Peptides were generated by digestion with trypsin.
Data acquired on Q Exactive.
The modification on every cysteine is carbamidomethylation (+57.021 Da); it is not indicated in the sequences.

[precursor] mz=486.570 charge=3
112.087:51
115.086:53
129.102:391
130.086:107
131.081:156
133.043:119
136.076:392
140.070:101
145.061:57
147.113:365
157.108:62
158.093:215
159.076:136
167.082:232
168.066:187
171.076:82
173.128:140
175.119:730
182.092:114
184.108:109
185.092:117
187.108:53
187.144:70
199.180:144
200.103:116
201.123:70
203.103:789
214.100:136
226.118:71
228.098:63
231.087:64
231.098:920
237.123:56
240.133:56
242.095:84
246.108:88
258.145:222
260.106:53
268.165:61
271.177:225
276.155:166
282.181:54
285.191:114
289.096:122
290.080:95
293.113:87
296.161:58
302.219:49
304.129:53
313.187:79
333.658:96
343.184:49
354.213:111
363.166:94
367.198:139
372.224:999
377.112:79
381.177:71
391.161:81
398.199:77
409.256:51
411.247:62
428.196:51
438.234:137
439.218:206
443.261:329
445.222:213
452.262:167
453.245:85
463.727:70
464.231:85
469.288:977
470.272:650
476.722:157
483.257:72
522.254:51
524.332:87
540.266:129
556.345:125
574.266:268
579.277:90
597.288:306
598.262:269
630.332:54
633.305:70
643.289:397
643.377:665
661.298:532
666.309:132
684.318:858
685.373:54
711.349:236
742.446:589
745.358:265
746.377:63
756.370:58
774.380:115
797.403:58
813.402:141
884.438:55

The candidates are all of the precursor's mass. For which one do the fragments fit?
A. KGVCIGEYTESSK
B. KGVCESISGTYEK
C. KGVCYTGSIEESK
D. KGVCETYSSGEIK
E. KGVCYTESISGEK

B, that is, KGVCESISGTYEK. Series b and y, matched ions: 3 for A, 13 for B, 3 for C, 5 for D and 4 for E.

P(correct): 99%
Annotated peaks:
- 129.10: y(1)-18
- 130.09: y(1)-17
- 133.04: imm C(cam)
- 136.08: imm Y
- 147.11: y(1)
- 228.10: int. SGT-18
- 246.11: int. SGT
- 258.15: y(2)-18
- 268.17: b(3)-17
- 276.16: y(2)
- 285.19: b(3)
- 333.66: y(6)-18(2+)
- 377.11: int. CES
- 428.20: b(4)-17
- 439.22: y(3)
- 445.22: b(4)
- 522.25: y(4)-18
- 540.27: y(4)
- 574.27: b(5)
- 579.28: y(5)-18
- 597.29: y(5)
- 633.31: a(6)
- 643.29: b(6)-18
- 661.30: b(6)
- 666.31: y(6)-18
- 684.32: y(6)
- 756.37: b(7)-18
- 774.38: b(7)
- 797.40: y(7)
- 884.44: y(8)
Apparently also in the isolation window: TEVSIAPGAK (2+, m/z 486.77): b(2) 231.10, y(4) 372.22, y(5) 443.26, y(6) 556.35, y(7) 643.38, y(8) 742.45